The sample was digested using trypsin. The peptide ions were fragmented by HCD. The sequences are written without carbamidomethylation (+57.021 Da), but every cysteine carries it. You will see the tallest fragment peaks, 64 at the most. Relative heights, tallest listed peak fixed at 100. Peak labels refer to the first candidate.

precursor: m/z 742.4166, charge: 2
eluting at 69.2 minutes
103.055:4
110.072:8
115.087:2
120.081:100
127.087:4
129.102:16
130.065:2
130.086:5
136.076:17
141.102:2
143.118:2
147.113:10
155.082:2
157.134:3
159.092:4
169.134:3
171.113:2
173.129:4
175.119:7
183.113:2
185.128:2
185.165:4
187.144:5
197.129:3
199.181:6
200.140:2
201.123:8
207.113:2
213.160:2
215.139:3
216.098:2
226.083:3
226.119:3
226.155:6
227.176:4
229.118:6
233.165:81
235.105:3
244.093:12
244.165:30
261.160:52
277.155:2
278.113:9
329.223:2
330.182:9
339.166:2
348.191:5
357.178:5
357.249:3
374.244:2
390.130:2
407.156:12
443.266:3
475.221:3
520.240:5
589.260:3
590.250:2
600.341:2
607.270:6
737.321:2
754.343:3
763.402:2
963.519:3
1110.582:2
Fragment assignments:
y1 147.113
y2 244.165
y3 357.249
y5 600.341
y6 763.402
y8 963.519
y9 1110.582
b2 261.160
b3 374.244
y1-H2O 129.102
y1-NH3 130.086
y2-H2O 226.155
a2 233.165
int(SL-CO) 173.129
int(SL-H2O) 183.113
int(LI-CO) 199.181
int(SL) 201.123
int(NE-CO) 216.098
int(NE-H2O) 226.083
int(LI) 227.176
int(NE) 244.093
int(LY) 277.155
int(YN) 278.113
int(IFS-H2O) 330.182
int(NEI-H2O) 339.166
int(IFS) 348.191
int(NEI) 357.178
int(YNE) 407.156
int(LYNE) 520.240
immonium F 120.081
immonium Y 136.076
Sequence: FLIFSLYNEIPK [very strong, 99%]
Mods: none; Precursor error: +4.3 ppm; Matched intensity: 80%; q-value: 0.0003; Residues whose order the peaks leave open: F1-L2, S5-L6, N8-E9